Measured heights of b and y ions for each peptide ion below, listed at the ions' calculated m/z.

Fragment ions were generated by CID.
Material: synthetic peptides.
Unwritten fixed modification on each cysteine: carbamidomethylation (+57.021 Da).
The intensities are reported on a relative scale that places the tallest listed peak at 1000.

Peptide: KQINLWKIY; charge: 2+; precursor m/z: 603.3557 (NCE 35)
182.081,20 [y1]
257.161,10 [b2]
295.165,150 [y2]
370.245,50 [b3]
423.260,90 [y3]
456.277,60 [b7 2+]
475.279,10 [y7 2+]
484.288,20 [b4]
512.819,1000 [b8 2+]
539.308,20 [y8 2+]
597.372,40 [b5]
609.340,20 [y4]
722.424,40 [y5]
783.451,280 [b6]
836.466,50 [y6]
911.546,400 [b7]
949.551,70 [y7]
1024.630,20 [b8]
1077.609,90 [y8]

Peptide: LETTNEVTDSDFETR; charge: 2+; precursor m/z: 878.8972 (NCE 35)
276.167,60 [y2]
344.182,30 [b3]
405.209,70 [y3]
535.243,20 [y9 2+]
552.278,130 [y4]
559.272,30 [b5]
656.786,30 [y11 2+]
667.305,120 [y5]
688.315,90 [b6]
707.310,30 [y12 2+]
754.337,240 [y6]
757.834,300 [y13 2+]
787.383,170 [b7]
822.355,40 [y14 2+]
869.364,850 [y7]
888.431,20 [b8]
970.411,1000 [y8]
1003.458,110 [b9]
1069.480,540 [y9]
1090.490,40 [b10]
1198.522,200 [y10]
1205.517,70 [b11]
1312.565,160 [y11]
1352.585,100 [b12]
1413.613,90 [y12]
1481.628,90 [b13]
1514.661,80 [y13]
1582.676,20 [b14]

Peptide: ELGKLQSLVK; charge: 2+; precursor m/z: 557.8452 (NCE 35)
243.134,50 [b2]
246.181,140 [y2]
300.155,20 [b3]
359.265,30 [y3]
408.271,80 [y7 2+]
428.250,90 [b4]
435.258,10 [b8 2+]
436.782,860 [y8 2+]
446.297,280 [y4]
484.792,50 [b9 2+]
493.324,750 [y9 2+]
541.334,130 [b5]
574.356,330 [y5]
669.393,70 [b6]
687.440,1000 [y6]
756.425,20 [b7]
815.535,100 [y7]
869.509,110 [b8]
872.556,560 [y8]
968.578,280 [b9]

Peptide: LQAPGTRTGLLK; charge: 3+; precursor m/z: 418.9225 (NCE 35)
242.150,240 [b2]
313.187,60 [b3]
413.233,90 [b8 2+]
471.790,310 [y9 2+]
498.285,30 [b10 2+]
507.309,1000 [y10 2+]
554.827,10 [b11 2+]
571.338,280 [y11 2+]

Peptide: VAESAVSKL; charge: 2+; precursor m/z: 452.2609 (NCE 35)
132.102,167 [y1]
171.113,1000 [b2]
259.171,21 [y5 2+]
260.197,375 [y2]
300.155,396 [b3]
347.229,229 [y3]
367.208,333 [y7 2+]
386.714,667 [b8 2+]
387.187,708 [b4]
402.727,42 [y8 2+]
446.297,188 [y4]
458.225,62 [b5]
517.334,125 [y5]
557.293,250 [b6]
604.366,354 [y6]
644.325,104 [b7]
733.409,646 [y7]
772.420,438 [b8]
804.446,146 [y8]

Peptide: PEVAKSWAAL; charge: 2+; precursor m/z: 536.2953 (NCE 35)
203.139,130 [y2]
227.103,600 [b2]
274.176,110 [y3]
326.171,310 [b3]
397.208,210 [b4]
399.711,60 [b7 2+]
423.248,20 [y8 2+]
435.229,190 [b8 2+]
460.255,50 [y4]
470.748,590 [b9 2+]
487.769,10 [y9 2+]
525.303,130 [b5]
547.287,30 [y5]
612.335,50 [b6]
675.382,180 [y6]
746.420,520 [y7]
798.414,90 [b7]
845.488,1000 [y8]
869.452,310 [b8]
940.489,210 [b9]
974.531,130 [y9]